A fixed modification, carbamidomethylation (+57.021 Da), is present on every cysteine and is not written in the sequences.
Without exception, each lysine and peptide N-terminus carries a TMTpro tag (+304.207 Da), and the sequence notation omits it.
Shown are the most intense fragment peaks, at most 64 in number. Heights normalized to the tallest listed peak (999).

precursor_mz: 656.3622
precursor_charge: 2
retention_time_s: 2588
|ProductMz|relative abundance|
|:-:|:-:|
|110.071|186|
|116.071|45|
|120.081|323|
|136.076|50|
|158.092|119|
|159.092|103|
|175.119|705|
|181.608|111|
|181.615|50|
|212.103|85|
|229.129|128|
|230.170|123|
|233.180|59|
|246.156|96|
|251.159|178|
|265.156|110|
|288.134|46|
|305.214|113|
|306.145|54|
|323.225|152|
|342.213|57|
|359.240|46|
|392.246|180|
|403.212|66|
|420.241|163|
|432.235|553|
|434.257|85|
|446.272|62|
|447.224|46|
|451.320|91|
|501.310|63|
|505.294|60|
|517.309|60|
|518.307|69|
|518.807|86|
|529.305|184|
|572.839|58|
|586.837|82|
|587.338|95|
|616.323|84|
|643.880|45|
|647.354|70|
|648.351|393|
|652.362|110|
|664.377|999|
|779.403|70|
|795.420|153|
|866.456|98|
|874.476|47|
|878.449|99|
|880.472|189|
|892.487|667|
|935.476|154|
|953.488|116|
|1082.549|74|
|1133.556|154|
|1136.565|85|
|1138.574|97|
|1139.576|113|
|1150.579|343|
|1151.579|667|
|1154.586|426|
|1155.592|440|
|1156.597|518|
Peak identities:
ion	m/z
y6	664.38
y1	175.12
y8	892.49
b3	648.35
imm(F)	120.08
a1	392.25
b1	420.24
b6-H2O	935.48
b4	795.42
y2-NH3	229.13
y1-NH3	158.09
b6	953.49
whole tag	305.21
b5	866.46
y2	246.16
precursor-H2O++	647.35
y7	779.40
y4	446.27
y5	517.31
y3-NH3	342.21
internal FAS	306.15
y8-H2O	874.48
y3	359.24
internal LDFA	447.22
internal FAS-H2O	288.13
Hits:
1. DLDFASLAR, probable
Modifications: only the fixed ones; Precursor error: -4.3 ppm; Taxon: Homo sapiens; Precursor neutral mass: 1310.710 Da; Stretches of unproven order: none

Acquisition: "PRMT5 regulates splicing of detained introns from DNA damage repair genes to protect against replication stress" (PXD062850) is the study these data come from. The sample under study is from Homo sapiens. Sample conditions: material: Merkel cell carcinoma cells. Proteins were digested with trypsin. Measured on Orbitrap Eclipse (HCD).